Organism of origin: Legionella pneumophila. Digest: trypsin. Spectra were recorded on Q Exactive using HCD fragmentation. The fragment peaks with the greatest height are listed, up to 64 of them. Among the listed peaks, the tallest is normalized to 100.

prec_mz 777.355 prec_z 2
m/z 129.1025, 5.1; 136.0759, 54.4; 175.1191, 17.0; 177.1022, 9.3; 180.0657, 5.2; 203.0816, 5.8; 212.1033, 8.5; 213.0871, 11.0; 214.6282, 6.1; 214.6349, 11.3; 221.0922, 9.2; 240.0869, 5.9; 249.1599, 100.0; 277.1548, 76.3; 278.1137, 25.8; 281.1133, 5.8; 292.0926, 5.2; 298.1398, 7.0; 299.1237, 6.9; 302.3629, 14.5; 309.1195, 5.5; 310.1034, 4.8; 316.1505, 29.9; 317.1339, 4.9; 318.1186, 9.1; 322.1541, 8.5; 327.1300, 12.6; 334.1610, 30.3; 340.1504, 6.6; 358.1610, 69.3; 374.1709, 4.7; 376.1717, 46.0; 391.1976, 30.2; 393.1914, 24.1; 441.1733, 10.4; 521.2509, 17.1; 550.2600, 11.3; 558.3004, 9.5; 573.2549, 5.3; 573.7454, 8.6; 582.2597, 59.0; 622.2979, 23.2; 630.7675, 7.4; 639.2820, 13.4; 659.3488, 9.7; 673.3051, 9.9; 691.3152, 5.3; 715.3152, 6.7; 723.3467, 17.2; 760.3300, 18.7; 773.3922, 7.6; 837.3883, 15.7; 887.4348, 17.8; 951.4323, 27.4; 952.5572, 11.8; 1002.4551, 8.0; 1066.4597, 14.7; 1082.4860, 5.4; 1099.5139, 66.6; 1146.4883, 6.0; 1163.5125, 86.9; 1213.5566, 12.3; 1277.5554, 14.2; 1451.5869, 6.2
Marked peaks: y1 +R at 175.1191; y2 +M(+15.99) at 322.1541; y3 +A at 393.1914; y4 +Q at 521.2509; y5 +T at 622.2979; y6 +T at 723.3467; y7 +N at 837.3883; y8 +N at 951.4323; y9 +D at 1066.4597; y10 +P at 1163.5125; y10++ at 582.2597; y11 +N at 1277.5554; y11++ at 639.2820; b2 +LY at 277.1548; b3 +N at 391.1976; y5-CH4SO at 558.3004; y6-CH4SO at 659.3488; y7-CH4SO at 773.3922; y8-CH4SO at 887.4348; y9-CH4SO at 1002.4551; y10-CH4SO at 1099.5139; y10-NH3 at 1146.4883; y10-CH4SO++ at 550.2600; y10-H2O++ at 573.2549; y10-NH3++ at 573.7454; y11-CH4SO at 1213.5566; y11-NH3++ at 630.7675; b3-NH3 at 374.1709; a2 at 249.1599; internal NP at 212.1033; internal PD at 213.0871; internal YN at 278.1137; internal NPD at 327.1300; internal NPDN at 441.1733; imm(Y) at 136.0759
Candidates, best first:
* LYNPDNNTTQAM(+15.99)R, confident, 99%
Modifications: oxidation on M12; Elemental formula: C63H100N20O24S; Intensity explained: 70%; Organism: Legionella pneumophila; Precursor neutral mass: 1552.695 Da; Residues the ladder does not order: L1-Y2